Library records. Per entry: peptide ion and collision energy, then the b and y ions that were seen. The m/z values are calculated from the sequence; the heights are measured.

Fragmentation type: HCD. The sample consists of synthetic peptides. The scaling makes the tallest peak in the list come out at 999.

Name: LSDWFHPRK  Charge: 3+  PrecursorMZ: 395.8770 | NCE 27
147.113 40 y1
201.123 60 b2
269.166 60 y4^2+
303.214 20 y2
342.701 60 y5^2+
400.267 470 y3
435.740 310 y6^2+
493.254 250 y7^2+
536.770 999 y8^2+
684.394 240 y5
870.473 50 y6

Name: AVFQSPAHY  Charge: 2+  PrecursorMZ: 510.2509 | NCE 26
171.113 400 b2
182.081 20 y1
318.181 90 b3
319.140 130 y2
351.664 40 y6^2+
390.177 40 y3
425.198 699 y7^2+
446.240 30 b4
474.732 40 y8^2+
487.230 330 y4
533.272 30 b5
574.262 969 y5
702.321 300 y6
849.389 999 y7
948.457 10 y8

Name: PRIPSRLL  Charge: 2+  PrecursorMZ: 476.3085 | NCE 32
132.102 290 y1
245.186 170 y2
254.161 509 b2
354.219 599 b6^2+
367.245 120 b3
410.761 130 b7^2+
427.782 130 y7^2+
488.319 80 y4
551.330 40 b5
585.372 999 y5
698.456 809 y6

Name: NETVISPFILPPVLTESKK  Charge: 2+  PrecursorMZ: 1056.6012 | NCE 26
147.113 10 y1
244.093 100 b2
345.140 140 b3
362.240 30 y3
444.209 390 b4
557.293 340 b5
592.330 60 y5
644.325 300 b6
705.414 50 y6
734.942 90 y13^2+
741.378 10 b7
778.458 110 y14^2+
835.000 80 y15^2+
884.535 40 y16^2+
888.446 40 b8
901.535 40 y8
935.058 100 y17^2+
998.588 999 y9
999.580 340 y18^2+
1001.530 150 b9
1111.672 300 y10
1114.614 240 b10
1224.756 90 y11
1371.825 50 y12
1468.877 689 y13
1555.909 370 y14
1668.994 110 y15